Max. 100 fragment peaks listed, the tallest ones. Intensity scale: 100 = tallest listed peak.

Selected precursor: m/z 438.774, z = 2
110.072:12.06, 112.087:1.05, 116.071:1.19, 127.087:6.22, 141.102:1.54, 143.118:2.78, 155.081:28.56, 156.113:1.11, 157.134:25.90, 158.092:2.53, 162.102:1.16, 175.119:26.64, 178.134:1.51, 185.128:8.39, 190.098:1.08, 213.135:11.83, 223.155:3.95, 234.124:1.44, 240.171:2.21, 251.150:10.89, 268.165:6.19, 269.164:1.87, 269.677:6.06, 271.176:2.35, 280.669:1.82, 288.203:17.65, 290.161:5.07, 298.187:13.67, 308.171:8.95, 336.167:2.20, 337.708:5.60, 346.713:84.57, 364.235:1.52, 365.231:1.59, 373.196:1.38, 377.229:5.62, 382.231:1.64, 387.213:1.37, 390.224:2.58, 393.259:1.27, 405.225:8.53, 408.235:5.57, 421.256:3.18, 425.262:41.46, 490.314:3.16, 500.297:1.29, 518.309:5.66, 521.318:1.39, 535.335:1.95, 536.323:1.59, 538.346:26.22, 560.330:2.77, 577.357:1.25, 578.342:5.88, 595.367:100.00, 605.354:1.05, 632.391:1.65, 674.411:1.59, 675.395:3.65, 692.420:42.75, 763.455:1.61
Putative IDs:
#1 LAPGLHLR, 99%
Mods: none | Monoisotopic mass: 875.5341 Da | Matched intensity: 88% | Bonds covered: 7 of 7 | Protein match: Tubulointerstitial nephritis antigen-like (TINAGL1, Q9GZM7) | Residues: 31-38 | Species: Homo sapiens | Residues the ladder does not order: none
Explained peaks:
595.367: y5
346.713: y6²⁺
692.420: y6
425.262: y3
155.081: internal-PG
175.119: y1
538.346: y4
157.134: a2
288.203: y2
298.187: y5²⁺
110.072: imm. H
251.150: internal-LH
308.171: internal-GLH
405.225: internal-PGLH
185.128: b2
127.087: internal-PG-CO
268.165: internal-PGL
269.677: y4²⁺
578.342: y5-NH3
518.309: internal-PGLHL
408.235: y3-NH3
223.155: internal-LH-CO
675.395: y6-NH3
421.256: internal-GLHL
158.092: y1-NH3
271.176: y2-NH3
382.231: y7²⁺
763.455: y7
364.235: internal-LHL
521.318: y4-NH3
112.087: imm. R-NH3

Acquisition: This sample is of Homo sapiens origin. The fragments were produced by HCD.